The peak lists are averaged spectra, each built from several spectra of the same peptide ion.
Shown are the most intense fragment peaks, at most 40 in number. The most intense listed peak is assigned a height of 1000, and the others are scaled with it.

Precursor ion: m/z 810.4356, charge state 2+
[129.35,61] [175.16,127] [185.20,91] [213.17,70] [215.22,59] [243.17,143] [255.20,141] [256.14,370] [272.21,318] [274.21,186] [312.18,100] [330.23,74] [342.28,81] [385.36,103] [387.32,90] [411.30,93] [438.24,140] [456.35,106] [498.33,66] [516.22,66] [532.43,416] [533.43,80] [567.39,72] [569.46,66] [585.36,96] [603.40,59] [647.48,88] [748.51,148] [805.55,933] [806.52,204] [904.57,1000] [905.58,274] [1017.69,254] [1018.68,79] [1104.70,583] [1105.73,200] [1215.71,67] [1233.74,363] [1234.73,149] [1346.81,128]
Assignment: SSVLESIVGTDFLPR (near certain)
Monoisotopic mass: 1618.8566 Da
Explained intensity: 85%
Fragment ions:
175.16 b2+ or y1+
255.20 y2-NH3+
256.14 b3-H2O+
272.21 y2+
274.21 b3+
385.36 y3+
387.32 b4+
498.33 b5-H2O+
516.22 b5+
532.43 y4+
533.43 y4+ isotope
585.36 b6-H2O+
603.40 b6+
647.48 y5+
748.51 y6+
805.55 y7+
806.52 y7+ isotope
904.57 y8+
905.58 y8+ isotope
1017.69 y9+
1018.68 y9+ isotope
1104.70 y10+
1105.73 y10+ isotope
1215.71 y11-H2O+
1233.74 y11+
1234.73 y11+ isotope
1346.81 y12+

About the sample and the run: Sample source (organism): Zea mays. Ion dissociation was performed by HCD. Fragments were measured at unit resolution, so match them within 0.5 m/z.